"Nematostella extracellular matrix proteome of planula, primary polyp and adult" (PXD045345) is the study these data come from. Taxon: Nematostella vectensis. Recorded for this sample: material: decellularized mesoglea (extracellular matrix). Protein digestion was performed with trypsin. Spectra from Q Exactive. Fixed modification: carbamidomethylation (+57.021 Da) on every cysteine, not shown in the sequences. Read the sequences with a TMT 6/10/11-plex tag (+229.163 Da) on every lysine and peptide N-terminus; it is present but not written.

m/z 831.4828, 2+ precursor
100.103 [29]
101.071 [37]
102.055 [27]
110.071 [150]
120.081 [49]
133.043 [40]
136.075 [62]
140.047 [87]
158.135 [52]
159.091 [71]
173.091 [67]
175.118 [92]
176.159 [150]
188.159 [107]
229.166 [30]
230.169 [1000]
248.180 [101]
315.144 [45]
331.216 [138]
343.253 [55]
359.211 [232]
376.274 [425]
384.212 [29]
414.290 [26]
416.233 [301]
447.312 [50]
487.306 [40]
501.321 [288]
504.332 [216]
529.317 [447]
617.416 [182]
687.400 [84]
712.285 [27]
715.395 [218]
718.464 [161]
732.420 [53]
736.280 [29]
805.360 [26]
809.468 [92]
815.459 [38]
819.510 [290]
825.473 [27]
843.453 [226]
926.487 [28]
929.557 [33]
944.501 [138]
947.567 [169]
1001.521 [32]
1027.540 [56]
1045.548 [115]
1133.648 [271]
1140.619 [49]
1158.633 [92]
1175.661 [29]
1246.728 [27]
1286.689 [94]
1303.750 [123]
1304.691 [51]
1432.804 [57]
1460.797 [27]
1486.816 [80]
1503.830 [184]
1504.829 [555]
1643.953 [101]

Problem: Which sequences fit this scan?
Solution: EGIWQTTLQK
Estimated probability: 99%
Lower-ranked matches: n/a

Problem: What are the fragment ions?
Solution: 376.274 y1, 504.332 y2, 617.416 y3, 718.464 y4, 819.510 y5, 947.567 y6, 1133.648 y7, 1246.728 y8, 1303.750 y9, 359.211 b1, 416.233 b2, 529.317 b3, 715.395 b4, 843.453 b5, 944.501 b6, 1045.548 b7, 1158.633 b8, 1286.689 b9, 487.306 y2-NH3, 929.557 y6-H2O, 926.487 b6-H2O, 1027.540 b7-H2O, 1140.619 b8-H2O, 331.216 a1, 501.321 a3, 687.400 a4, 815.459 a5, 315.144 int(WQ), 101.071 immonium Q, 102.055 immonium E, 159.091 immonium W, 230.169 whole tag